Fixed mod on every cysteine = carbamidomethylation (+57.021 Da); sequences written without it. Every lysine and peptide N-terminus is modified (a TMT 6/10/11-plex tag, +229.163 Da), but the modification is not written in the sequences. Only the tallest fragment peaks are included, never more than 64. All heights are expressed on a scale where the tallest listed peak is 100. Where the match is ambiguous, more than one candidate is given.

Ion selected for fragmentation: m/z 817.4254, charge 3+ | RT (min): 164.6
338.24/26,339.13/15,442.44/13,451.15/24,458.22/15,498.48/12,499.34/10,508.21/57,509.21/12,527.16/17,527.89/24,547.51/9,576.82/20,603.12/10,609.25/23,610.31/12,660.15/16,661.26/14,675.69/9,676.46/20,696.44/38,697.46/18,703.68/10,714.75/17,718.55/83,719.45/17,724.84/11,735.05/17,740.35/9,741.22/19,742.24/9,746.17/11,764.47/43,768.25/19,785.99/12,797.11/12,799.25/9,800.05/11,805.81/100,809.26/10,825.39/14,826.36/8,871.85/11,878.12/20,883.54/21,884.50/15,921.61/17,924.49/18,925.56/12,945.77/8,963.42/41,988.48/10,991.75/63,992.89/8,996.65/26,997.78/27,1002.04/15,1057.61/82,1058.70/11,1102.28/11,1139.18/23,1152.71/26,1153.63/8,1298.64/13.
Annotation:
338.24 y2 +YR
451.15 y3 +I
508.21 y4 +G
609.25 y5 +T
696.44 y6 +S
825.39 y7 +E
924.49 y8 +V
1298.64 y11 +DCV
458.22 b2 +DL
883.54 b6
996.65 b7 +L
1152.71 b9 +GV
878.12 b14 2+
921.61 b15 2+ +S
991.75 b17-H2O 2+
509.21 y4 iso1
610.31 y5 iso1
697.46 y6 iso1
826.36 y7 iso1
884.50 b6 iso1
925.56 y8 iso1
1153.63 b9 iso1
Putative IDs:
1. DLPWAALGVDCVVESTGIYR: 0.99
Modified residues: only the fixed ones
Chemical formula: C107[13C]4H173N26[15N]O33S
Intensity explained: 36%
Backbone bonds with an ion: 11 of 19
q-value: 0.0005
Precursor neutral mass: 2449.254 Da

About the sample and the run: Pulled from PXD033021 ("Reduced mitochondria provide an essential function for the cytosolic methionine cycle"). Organism(s): Paratrimastix pyriformis. Experimental condition: material: cells; tmt channels: differential centrifugation subcellular fractions (LOPIT). Proteins were cut into peptides with trypsin. Peptides were fragmented with CID and the spectra were recorded on Orbitrap Fusion. Fragment m/z values are accurate only to about 0.5.